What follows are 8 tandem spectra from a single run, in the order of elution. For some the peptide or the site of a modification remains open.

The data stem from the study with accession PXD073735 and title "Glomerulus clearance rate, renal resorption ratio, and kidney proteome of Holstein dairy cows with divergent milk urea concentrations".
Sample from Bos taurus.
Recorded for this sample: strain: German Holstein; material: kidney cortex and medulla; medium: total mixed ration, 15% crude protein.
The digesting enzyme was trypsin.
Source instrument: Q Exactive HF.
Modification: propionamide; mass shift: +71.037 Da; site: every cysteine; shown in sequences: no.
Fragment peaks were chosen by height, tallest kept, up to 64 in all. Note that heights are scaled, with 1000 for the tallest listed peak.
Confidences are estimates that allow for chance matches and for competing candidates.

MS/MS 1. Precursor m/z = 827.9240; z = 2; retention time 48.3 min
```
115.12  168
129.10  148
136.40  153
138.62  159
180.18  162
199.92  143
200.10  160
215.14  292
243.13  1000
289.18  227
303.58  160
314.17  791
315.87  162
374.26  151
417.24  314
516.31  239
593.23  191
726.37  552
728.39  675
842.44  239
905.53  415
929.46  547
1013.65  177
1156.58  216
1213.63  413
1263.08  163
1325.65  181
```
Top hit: [+27.9949]-TIAQGNLSNPDVQAAK
ID confidence: moderate
Competing matches: none found
Matched peaks: 129.10 -> y1-H2O+; 200.10 -> internal AQ; 215.14 -> a2+; 243.13 -> b2+; 289.18 -> y3+; 314.17 -> b3+; 417.24 -> y4+; 516.31 -> y5+; 726.37 -> b7+; 728.39 -> y7+; 842.44 -> y8+; 929.46 -> y9+; 1156.58 -> y11+; 1213.63 -> y12+

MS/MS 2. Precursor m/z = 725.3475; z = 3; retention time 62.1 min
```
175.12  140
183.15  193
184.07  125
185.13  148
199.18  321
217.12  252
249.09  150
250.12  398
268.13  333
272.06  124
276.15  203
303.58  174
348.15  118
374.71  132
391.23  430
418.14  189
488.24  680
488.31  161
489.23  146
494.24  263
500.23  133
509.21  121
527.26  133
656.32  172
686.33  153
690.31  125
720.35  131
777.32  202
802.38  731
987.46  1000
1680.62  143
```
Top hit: TM[+15.9949]YPPPVPSTVPLSSDPDEK isolated at M+1
ID confidence: high
Competing matches: none found
Matched peaks: 249.09 -> b2+; 276.15 -> y2+; 391.23 -> internal PPPV; 488.24 -> y4+; 494.24 -> y9++; 509.21 -> b4+; 686.33 -> y13++; 777.32 -> y7+; 802.38 -> b7+; 987.46 -> y9+

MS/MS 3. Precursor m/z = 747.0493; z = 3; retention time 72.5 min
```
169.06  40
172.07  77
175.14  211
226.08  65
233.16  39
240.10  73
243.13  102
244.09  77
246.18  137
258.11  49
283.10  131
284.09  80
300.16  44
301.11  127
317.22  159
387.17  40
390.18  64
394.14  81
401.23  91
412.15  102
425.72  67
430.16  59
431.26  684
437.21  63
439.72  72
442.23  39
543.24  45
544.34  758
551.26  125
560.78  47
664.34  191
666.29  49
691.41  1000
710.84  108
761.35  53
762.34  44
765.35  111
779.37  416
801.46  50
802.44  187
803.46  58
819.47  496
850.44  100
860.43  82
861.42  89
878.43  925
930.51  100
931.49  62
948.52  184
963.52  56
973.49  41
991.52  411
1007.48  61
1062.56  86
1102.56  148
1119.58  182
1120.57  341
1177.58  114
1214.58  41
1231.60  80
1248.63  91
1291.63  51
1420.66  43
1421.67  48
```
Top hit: unknown

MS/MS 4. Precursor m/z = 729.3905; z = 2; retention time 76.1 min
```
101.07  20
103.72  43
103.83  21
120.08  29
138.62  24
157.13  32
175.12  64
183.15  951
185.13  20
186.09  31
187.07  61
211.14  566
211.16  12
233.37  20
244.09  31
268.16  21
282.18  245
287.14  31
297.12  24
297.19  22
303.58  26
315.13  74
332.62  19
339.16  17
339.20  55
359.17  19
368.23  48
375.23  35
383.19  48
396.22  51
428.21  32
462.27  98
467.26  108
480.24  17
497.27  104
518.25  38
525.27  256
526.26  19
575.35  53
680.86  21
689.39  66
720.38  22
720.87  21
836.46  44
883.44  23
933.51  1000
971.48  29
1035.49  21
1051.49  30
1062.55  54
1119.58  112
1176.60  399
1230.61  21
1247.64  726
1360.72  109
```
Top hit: PLAGGEPFNLSSLR
ID confidence: very high
Competing matches: none found
Matched peaks: 120.08 -> immonium F; 157.13 -> internal LA-CO; 175.12 -> y1+; 183.15 -> a2+; 185.13 -> internal LA; 186.09 -> internal AGG; 187.07 -> internal GE; 211.14 -> b2+; 244.09 -> internal GGE; 282.18 -> b3+; 315.13 -> internal AGGE; 339.20 -> b4+; 359.17 -> internal PFN; 368.23 -> a5+; 375.23 -> y3+; 396.22 -> b5+; 462.27 -> y4+; 467.26 -> y8++; 497.27 -> a6+; 525.27 -> b6+; 575.35 -> y5+; 680.86 -> y13++; 689.39 -> y6+; 720.38 -> precursor-H2O++; 720.87 -> precursor-NH3++; 836.46 -> y7+; 883.44 -> b9+; 933.51 -> y8+; 1062.55 -> y9+; 1119.58 -> y10+; 1176.60 -> y11+; 1230.61 -> y12-NH3+; 1247.64 -> y12+; 1360.72 -> y13+

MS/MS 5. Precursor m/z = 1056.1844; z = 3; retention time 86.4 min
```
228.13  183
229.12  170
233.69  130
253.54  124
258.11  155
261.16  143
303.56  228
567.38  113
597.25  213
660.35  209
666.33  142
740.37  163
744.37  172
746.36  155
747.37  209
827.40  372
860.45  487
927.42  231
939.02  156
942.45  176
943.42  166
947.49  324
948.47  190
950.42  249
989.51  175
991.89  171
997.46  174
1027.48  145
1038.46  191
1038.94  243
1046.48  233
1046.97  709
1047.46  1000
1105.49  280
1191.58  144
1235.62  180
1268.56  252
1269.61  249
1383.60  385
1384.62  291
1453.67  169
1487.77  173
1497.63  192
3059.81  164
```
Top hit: MGMEAVM[+15.9949]ALLEATPDTPACVVSLSGNQSVR isolated at M+2
ID confidence: very low
Competing matches: MGM[+15.9949]EAVMALLEATPDTPACVVSLSGNQSVR isolated at M+2 - very low
Too few site-determining ions to place the modification firmly.
Matched peaks, taking the likeliest candidate: 660.35 -> y6+; 744.37 -> y14++; 747.37 -> y7+; 860.45 -> y8+; 947.49 -> y9+; 950.42 -> b9+; 1191.58 -> y23-NH3++; 1487.77 -> y14+

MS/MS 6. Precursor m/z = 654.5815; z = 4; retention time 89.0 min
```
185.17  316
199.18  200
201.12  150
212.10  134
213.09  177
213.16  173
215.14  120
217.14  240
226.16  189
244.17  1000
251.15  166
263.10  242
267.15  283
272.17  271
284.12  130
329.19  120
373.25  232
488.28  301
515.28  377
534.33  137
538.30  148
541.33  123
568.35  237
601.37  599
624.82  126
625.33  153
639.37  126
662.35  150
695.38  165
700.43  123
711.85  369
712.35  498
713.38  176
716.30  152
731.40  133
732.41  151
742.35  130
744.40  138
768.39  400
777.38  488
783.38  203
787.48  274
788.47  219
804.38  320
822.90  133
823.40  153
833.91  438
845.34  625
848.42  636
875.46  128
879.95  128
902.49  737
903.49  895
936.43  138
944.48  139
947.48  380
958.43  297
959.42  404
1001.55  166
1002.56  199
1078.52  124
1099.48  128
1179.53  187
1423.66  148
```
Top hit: KESAVFDAVMICSGHHVYPNIPK isolated at M+2
ID confidence: very high
Competing matches: none found
Matched peaks: 226.16 -> y2-H2O+; 244.17 -> y2+; 515.28 -> b5+; 568.35 -> y5+; 624.82 -> y11++; 662.35 -> b6+; 711.85 -> y12++; 712.35 -> y12++ 13C; 731.40 -> y6+; 732.41 -> y6+ 13C; 768.39 -> y13++; 777.38 -> b7+; 833.91 -> y14++; 848.42 -> b8+; 947.48 -> b9+; 1078.52 -> b10+

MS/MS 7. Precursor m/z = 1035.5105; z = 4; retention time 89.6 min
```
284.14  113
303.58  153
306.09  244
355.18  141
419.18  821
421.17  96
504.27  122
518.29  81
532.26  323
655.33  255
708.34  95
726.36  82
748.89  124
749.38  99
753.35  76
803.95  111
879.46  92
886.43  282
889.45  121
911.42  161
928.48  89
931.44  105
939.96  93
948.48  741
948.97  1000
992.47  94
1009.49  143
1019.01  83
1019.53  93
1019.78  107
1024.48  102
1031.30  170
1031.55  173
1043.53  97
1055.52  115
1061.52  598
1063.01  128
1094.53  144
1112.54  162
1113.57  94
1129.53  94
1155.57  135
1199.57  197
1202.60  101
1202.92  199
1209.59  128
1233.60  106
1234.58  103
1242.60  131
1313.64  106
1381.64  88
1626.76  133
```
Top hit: CMLLPWAPTDLLDLSSSTPEPPAEHYQAILEENKEK isolated at M+2
ID confidence: high
Competing matches: none found
Matched peaks: 284.14 -> internal PW; 306.09 -> b2+; 355.18 -> internal PWA; 419.18 -> b3+; 504.27 -> a4+; 518.29 -> y4+; 532.26 -> b4+; 655.33 -> internal PTDLLD; 886.43 -> b7+; 889.45 -> y7+; 939.96 -> y16-NH3++; 948.48 -> y16++; 948.97 -> y16++ 13C; 1061.52 -> y18++; 1155.57 -> y20++; 1199.57 -> b10+; 1202.60 -> y32+++; 1233.60 -> y22-H2O++; 1242.60 -> y22++

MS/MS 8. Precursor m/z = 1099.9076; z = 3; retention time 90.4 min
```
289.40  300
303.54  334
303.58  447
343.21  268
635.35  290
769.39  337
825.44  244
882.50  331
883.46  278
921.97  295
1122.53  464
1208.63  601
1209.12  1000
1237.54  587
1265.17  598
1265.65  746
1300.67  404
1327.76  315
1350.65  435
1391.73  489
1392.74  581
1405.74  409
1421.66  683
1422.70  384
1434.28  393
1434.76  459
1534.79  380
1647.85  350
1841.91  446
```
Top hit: DLGGSGPLAIGFSVALGHLLAIDYTGCGINPAR isolated at M+1
ID confidence: high
Competing matches: none found
Matched peaks: 343.21 -> y3+; 825.44 -> b18++; 1122.53 -> y10+; 1208.63 -> y23++; 1265.17 -> y24++; 1300.67 -> y25++; 1350.65 -> y12+; 1405.74 -> y27++; 1421.66 -> y13+; 1434.28 -> y28++; 1534.79 -> y14+; 1647.85 -> y15+; 1841.91 -> y17+